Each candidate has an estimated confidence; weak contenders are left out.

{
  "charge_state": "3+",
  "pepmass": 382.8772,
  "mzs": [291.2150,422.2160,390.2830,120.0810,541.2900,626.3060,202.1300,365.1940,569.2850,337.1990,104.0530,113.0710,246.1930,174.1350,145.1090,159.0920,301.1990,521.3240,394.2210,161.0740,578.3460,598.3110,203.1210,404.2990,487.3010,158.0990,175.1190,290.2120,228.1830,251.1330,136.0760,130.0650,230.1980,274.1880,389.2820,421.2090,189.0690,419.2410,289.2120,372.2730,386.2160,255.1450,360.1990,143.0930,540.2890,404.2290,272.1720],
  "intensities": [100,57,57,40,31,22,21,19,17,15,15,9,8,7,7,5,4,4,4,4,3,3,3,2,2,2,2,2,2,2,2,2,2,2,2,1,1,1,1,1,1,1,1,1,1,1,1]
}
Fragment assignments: y1 at 291.2150; y2 at 390.2830; y3 at 521.3240; y4 at 578.3460; b1 at 202.1300; b2 at 365.1940; b3 at 422.2160; b4 at 569.2850; b5 at 626.3060; y1-NH3 at 274.1880; y2-H2O at 372.2730; a1 at 174.1350; a2 at 337.1990; a3 at 394.2210; a4 at 541.2900; a5 at 598.3110; GM-CO internal at 161.0740; GM internal at 189.0690; imm(M) at 104.0530; imm(F) at 120.0810; imm(Y) at 136.0760; intact tag at 145.1090
Leading candidate: (itraq4)-GYGFGMVK(itraq4), probability 0.99
Modified residues: an iTRAQ 4-plex tag on the N-terminus and an iTRAQ 4-plex tag on K8; Error: -4.3 ppm; Backbone bonds with an ion: 7 of 7; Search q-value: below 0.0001; From protein: Non-selective voltage-gated ion channel VDAC3 (Vdac3, Q60931); Position in protein: 21-28; Taxon: Mus musculus; Order not fixed by the main ion series: none

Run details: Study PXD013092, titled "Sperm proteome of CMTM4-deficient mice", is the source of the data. The sample analysed here came from Mus musculus. Experimental condition: material: sperm; itraq mix: Cmtm4 knockout and wild type. Protein cleavage by trypsin. Mass spectrometer used: Q Exactive.